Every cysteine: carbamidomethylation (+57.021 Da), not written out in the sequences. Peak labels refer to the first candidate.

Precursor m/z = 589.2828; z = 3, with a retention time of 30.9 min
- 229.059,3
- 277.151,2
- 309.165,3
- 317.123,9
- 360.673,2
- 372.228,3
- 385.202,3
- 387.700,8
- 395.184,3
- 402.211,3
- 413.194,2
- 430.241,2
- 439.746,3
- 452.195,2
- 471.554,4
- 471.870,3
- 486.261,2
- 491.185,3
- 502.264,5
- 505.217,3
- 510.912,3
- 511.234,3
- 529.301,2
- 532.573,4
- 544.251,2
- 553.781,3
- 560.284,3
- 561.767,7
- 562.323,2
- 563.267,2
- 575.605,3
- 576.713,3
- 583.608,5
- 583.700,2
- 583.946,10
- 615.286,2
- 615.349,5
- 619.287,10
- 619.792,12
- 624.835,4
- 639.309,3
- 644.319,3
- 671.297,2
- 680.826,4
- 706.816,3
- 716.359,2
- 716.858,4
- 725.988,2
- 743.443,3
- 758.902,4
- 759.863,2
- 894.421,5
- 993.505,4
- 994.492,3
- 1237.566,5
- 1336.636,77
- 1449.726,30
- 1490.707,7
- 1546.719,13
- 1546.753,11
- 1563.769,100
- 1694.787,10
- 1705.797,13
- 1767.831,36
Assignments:
277.15  internal YI
317.12  b3
439.75  y8^2+
561.77  y10^2+
583.61  p-NH3^3+
583.95  p-NH3^3+ isotope
619.29  y11^2+
619.79  y11^2+ isotope
716.36  y13-H2O^2+
716.86  y13-NH3^2+
993.51  y9
1237.57  y11
1336.64  y12
1449.73  y13
1546.75  y14-NH3
1563.77  y14
1694.79  y15
Best match: AMNIVDEDGNRYIAGK, 99%
Modified residues: none; Chemical formula: C74H120N22O26S; Theoretical neutral mass: 1764.8465 Da; Matched intensity: 60%; Bonds covered: 8 of 15; Measured neutral mass: 1764.827 Da

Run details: Cleavage enzyme: trypsin.